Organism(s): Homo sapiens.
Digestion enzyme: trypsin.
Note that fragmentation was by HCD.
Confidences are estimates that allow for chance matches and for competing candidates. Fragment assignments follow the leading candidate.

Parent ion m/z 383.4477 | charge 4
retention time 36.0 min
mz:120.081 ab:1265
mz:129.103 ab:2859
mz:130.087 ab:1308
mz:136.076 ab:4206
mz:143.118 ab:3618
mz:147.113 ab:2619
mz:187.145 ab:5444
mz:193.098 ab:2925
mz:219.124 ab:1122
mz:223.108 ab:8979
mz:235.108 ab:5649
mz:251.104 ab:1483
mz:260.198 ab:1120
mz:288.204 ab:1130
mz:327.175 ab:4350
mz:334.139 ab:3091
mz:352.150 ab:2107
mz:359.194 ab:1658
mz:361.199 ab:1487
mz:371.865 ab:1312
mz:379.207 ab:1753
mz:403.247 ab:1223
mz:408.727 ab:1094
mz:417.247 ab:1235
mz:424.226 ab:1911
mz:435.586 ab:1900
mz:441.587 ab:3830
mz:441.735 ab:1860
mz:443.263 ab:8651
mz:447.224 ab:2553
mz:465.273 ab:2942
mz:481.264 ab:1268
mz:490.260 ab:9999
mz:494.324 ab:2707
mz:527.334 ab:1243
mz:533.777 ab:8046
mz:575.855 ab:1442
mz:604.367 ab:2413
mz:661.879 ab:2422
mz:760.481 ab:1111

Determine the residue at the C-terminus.
K (lysine).

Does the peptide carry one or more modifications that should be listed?
No, none to report.

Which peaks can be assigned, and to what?
147.11 y1+ +K
260.20 y2+ +I
441.74 y7++
490.26 y8++ +P
327.18 y8+++
533.78 y9++ +S
251.10 b2+ +SY
352.15 b3+ +T
129.10 y1-H2O+
130.09 y1-NH3+
334.14 b3-H2O+
447.22 b4-H2O+
223.11 a2+
120.08 immonium F
136.08 immonium Y

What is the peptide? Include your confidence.
SYTISPNSHFHIK
Chance of being right: 99%
Close rivals: nothing close

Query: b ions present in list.
b2 and b3.